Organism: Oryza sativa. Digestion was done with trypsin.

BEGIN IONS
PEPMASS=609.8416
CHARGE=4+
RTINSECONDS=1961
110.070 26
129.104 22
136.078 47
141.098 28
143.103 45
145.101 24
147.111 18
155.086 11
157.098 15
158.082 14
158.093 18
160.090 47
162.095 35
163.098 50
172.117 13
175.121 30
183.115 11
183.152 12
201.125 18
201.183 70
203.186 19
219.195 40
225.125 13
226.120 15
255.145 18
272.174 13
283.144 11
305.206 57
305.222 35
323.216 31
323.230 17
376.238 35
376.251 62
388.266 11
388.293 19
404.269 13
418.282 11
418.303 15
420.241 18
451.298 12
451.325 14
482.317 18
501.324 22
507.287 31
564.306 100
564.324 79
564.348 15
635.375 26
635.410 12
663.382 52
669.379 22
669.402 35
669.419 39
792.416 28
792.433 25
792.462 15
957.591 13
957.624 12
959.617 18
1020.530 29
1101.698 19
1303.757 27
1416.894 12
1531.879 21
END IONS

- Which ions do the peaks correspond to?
  y1: 175.121
y7: 669.402
y8: 1101.698
y10: 1303.757
y12: 1531.879
b1: 376.251
b2: 507.287
b3: 564.306
b4: 663.382
b5: 792.416
b7: 1020.530
y1-NH3: 158.093

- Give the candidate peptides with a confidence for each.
  (itraq8)-AMGVELDLSDK(itraq8)PAGLGVR [0.90]

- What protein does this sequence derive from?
  Peroxiredoxin-2E-1, chloroplastic (PRXIIE-1, Q69TY4), residues 179 to 196; the same sequence is also encoded elsewhere (other genes: 1).

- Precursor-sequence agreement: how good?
  m/z (calc) = 609.8490; error = -12.1 ppm.

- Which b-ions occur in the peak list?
  b1, b2, b3, b4, b5 and b7.

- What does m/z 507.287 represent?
  Assignment for m/z 507.287: b2, i.e. the first 2 residues (AM), charge 1+.